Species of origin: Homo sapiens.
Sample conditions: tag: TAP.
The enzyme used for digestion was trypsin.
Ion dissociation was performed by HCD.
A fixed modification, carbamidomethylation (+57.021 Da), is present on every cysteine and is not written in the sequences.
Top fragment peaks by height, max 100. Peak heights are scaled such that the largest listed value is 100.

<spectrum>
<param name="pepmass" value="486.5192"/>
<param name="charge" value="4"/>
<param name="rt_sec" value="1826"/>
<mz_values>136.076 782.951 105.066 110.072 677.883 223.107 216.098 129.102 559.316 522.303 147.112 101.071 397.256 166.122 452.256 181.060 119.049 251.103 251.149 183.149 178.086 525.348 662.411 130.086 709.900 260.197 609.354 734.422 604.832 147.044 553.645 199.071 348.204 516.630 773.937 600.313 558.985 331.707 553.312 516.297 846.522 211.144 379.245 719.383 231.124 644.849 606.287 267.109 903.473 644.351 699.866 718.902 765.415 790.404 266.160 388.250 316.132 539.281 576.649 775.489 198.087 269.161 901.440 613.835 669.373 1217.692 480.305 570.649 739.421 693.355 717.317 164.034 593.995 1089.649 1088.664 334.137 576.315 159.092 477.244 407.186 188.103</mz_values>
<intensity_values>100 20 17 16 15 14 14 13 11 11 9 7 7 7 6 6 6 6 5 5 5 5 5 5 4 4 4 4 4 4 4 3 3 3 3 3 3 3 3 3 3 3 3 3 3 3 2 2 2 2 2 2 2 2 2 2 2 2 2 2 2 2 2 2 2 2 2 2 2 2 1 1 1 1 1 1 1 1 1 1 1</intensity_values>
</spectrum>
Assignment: YSQPLHEEIALHKHLK
Confidence: confident
Mods: none; Formula: C89H139N25O24; Mass error: +2.7 ppm; Matched intensity: 70%; Measured neutral mass: 1942.048 Da; Order not fixed by the main ion series: none
Interpreted peaks: imm(Y) 136.076 | y13++ 782.951 | imm(H) 110.072 | y11++ 677.883 | a2 223.107 | int SQ 216.098 | y1-H2O 129.102 | y13+++ 522.303 | y1 147.112 | imm(Q) 101.071 | y3 397.256 | y11+++ 452.256 | b2 251.103 | int LH 251.149 | int PL-CO 183.149 | y4 525.348 | y5 662.411 | y1-NH3 130.086 | y2 260.197 | y10++ 609.354 | y12++ 734.422 | int PLH 348.204 | y13-H2O++ 773.937 | y5++ 331.707 | y7 846.522 | int PL 211.144 | y3-H2O 379.245 | int PLHEE 606.287 | int HE 267.109 | int HK 266.160 | y6++ 388.250 | y6 775.489 | int SQ-H2O 198.087 | y11-NH3++ 669.373 | y10 1217.692 | y8++ 480.305 | y15+++ 593.995 | y9 1088.664 | int PLHE 477.244 | int SQ-CO 188.103